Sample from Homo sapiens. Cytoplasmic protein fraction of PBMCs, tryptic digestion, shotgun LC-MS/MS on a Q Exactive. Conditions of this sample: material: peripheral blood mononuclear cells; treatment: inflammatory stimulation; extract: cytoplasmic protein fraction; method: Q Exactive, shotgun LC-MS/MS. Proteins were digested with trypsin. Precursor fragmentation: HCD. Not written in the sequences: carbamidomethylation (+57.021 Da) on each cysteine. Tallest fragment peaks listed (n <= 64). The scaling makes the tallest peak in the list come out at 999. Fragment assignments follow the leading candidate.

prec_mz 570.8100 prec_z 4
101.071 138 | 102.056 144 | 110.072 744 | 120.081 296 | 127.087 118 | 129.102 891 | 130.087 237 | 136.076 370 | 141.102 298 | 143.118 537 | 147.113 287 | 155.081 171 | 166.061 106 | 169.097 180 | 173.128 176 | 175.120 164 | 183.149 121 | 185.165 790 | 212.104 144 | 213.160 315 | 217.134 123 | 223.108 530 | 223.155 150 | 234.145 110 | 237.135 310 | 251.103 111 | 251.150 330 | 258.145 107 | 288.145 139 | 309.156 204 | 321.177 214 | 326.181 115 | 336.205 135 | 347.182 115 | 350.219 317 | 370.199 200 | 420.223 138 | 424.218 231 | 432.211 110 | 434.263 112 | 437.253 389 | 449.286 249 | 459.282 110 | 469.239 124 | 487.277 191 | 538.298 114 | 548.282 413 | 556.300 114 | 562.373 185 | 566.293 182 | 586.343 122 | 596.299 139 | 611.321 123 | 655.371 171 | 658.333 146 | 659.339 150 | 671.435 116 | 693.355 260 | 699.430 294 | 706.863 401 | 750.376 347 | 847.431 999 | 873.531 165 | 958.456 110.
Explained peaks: Imm-Q 101.071, Imm-E 102.056, Imm-H 110.072, Imm-F 120.081, int. PG-CO 127.087, y1-H2O 129.102, y1-NH3 130.087, int. PA-CO 141.102, y1 147.113, int. PG 155.081, int. PA 169.097, a2 185.165, int. PN 212.104, b2 213.160, int. HL-CO 223.155, y2 234.145, int. VH 237.135, int. HL 251.150, int. KE 258.145, int. PPN 309.156, y3 321.177, int. VVH 336.205, y6++ 347.182, b6++ 350.219, y8++ 424.218, y4-NH3 432.211, b8++ 434.263, int. PPNK 437.253, b4 449.286, int. PNKE 469.239, int. VHLH 487.277, b5 562.373, int. PPNKE 566.293, y5 596.299, y12++ 658.333, a6 671.435, y6 693.355, b6 699.430, y13++ 706.863, y7 750.376, y8 847.431, y9-H2O 958.456
Candidates, best first: {"IVVHLHPAPPNKEPGPFQSSK via the M+1 peak": "probable, 90%"}
Formula: C105H163N29O28 | Protein match: Vacuolar protein-sorting-associated protein 36 (VPS36, Q86VN1) | Protein positions: 82-102 | Neutral mass: 2279.211 Da (M+1 peak) | Stretches of unproven order: I1-V2, V3-H4, P7-A8, P10-E13, F17-Q18